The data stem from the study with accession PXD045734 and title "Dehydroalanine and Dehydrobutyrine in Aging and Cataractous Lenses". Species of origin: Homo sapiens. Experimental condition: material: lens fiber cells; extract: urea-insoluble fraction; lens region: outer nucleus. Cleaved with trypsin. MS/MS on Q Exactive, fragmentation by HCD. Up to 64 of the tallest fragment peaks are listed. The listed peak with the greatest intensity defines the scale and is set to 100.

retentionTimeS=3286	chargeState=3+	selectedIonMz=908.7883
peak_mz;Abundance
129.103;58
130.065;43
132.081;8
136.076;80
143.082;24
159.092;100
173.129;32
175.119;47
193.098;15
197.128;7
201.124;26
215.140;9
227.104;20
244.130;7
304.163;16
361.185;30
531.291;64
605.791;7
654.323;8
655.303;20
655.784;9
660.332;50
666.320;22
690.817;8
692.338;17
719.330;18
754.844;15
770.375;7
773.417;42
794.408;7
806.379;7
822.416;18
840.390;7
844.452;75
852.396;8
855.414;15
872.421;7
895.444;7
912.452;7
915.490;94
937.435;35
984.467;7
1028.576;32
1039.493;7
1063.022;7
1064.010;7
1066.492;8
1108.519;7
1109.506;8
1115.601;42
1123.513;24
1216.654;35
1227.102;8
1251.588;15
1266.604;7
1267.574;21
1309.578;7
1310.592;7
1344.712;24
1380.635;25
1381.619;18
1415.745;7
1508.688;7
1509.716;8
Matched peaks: y1 at 175.12; y2 at 304.16; y3 at 361.19; y5 at 531.29; y6 at 660.33; y7 at 773.42; y8 at 844.45; y9 at 915.49; y10 at 1028.58; y11 at 1115.60; y12 at 1216.65; y14 at 1344.71; y15 at 1415.75; y24++ at 1227.10; b2 at 143.08; b6 at 654.32; b8 at 822.42; b9 at 937.44; b10 at 1066.49; b11 at 1123.51; b12 at 1309.58; b12++ at 655.30; b13 at 1380.64; b13++ at 690.82; b14++ at 719.33; b15 at 1508.69; b15++ at 754.84; b26-H2O++ at 1266.60; a3 at 244.13; int(SL-CO) at 173.13; int(SL) at 201.12; int(EP) at 227.10; int(PERPAD) at 666.32; imm(W) at 159.09; b12 M+1 at 1310.59
Peptide: AAEPERPADEGWAGATSLAALQ(+0.98)GLGER [99%]
Modified residues: deamidation on Q22; Monoisotopic mass: 2723.3151 Da; Precursor mass error: +10.3 ppm; Share of listed intensity explained: 70%; Backbone bonds with an ion: 21 of 26